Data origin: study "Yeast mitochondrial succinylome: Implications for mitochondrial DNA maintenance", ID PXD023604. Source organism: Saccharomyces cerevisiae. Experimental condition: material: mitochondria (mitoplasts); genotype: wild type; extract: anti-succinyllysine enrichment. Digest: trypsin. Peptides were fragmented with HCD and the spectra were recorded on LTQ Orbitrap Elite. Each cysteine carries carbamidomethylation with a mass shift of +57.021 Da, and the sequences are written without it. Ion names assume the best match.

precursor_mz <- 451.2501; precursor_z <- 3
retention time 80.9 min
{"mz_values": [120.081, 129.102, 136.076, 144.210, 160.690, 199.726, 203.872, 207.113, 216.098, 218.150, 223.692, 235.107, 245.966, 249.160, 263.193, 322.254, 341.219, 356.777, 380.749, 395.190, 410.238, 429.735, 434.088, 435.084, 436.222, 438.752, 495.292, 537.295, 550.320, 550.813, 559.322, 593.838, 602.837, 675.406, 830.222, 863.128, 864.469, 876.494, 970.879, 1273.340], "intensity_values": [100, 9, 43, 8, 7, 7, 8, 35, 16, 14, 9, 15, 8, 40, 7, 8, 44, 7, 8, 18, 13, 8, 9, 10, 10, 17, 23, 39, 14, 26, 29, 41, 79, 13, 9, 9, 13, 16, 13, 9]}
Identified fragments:
ion	m/z
y3	341.219
y6++	410.238
y7	876.494
y7++	438.752
y8++	495.292
y9++	559.322
y10++	602.837
b2	235.107
y1-H2O	129.102
y9-NH3++	550.813
y10-H2O++	593.838
a2	207.113
SQ internal	216.098
immonium F	120.081
Sequences that fit: {"FSQLGHIK(+100.02)PPK": "medium", "FSQLGHIKPPK(+100.02)": "very low"}
From protein: Delta-1-pyrroline-5-carboxylate dehydrogenase, mitochondrial (PUT2, P07275)